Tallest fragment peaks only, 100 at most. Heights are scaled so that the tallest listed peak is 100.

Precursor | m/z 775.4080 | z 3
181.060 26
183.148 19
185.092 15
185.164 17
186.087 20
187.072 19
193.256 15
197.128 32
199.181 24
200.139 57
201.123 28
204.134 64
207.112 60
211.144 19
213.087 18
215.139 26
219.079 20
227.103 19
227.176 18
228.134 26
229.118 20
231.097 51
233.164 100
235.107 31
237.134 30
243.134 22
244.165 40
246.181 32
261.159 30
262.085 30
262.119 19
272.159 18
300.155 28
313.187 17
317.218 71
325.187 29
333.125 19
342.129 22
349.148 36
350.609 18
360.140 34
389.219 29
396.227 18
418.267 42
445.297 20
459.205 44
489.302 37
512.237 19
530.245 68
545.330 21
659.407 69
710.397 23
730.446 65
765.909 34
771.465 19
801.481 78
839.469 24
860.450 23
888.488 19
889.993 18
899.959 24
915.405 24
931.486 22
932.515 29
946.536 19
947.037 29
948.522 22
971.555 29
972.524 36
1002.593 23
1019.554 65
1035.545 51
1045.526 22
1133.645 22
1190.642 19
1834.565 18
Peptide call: FIQTGIAEANM(ox)ISMAAGLATIGK
Confidence: 65%
Other possibilities: FIQTGIAEANMISM(ox)AAGLATIGK, 35%
The site of the modification is ambiguous.
Fragment assignments under the best match: y4-NH3++ 201.123, y2+ 204.134, a2+ 233.164, b2+ 261.159, internal TGI 272.159, internal AAGL 313.187, y3+ 317.218, internal ANM(ox) 333.125, b3+ 389.219, y4+ 418.267, y5+ 489.302, y7+ 659.407, y8+ 730.446, y9+ 801.481, b8+ 860.450, b9+ 931.486, y10+ 932.515, y11+ 1019.554, b10+ 1045.526

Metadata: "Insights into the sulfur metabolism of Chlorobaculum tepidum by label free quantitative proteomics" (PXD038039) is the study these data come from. The sample was prepared from Chlorobaculum tepidum TLS. Sample details: material: whole cell lysate; time: 20 hours post incubation. The proteins were cleaved with trypsin. Fragmented using HCD.